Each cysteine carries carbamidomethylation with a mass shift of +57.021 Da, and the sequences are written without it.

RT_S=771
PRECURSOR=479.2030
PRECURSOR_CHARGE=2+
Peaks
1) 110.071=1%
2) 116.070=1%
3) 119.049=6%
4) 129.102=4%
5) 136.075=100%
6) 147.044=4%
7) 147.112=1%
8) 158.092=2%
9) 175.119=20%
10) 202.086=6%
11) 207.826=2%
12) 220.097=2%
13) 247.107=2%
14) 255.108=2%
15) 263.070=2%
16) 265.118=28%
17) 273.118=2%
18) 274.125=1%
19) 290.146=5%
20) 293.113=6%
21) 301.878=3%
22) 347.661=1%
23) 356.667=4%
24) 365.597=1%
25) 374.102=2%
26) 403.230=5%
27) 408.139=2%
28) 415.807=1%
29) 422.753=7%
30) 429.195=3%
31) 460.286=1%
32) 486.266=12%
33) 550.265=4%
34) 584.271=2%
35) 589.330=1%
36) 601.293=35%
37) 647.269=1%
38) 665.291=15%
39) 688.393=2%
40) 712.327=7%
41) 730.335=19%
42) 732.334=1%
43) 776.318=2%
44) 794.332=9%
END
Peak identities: 175.119 -> y_1, 290.146 -> y_2, 403.230 -> y_3, 550.265 -> y_4, 665.291 -> y_5, 794.332 -> y_6, 293.113 -> b_2, 408.139 -> b_3, 158.092 -> y_1-NH3, 273.118 -> y_2-NH3, 486.266 -> y_4-CH4SO, 601.293 -> y_5-CH4SO, 730.335 -> y_6-CH4SO, 776.318 -> y_6-H2O, 265.118 -> a_2, 263.070 -> DM[Oxidation] internal, 136.075 -> immonium Y
Best match: YEDM[Oxidation]IDR [0.99]
PTMs: oxidation on M4
Elemental formula: C39H60N10O16S
Mass error: +0.5 ppm
Bond coverage: 6 of 6
Order taken from the database: none

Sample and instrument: Peptides were produced with trypsin as the protease. The instrument was Q Exactive, and the fragmentation method was HCD.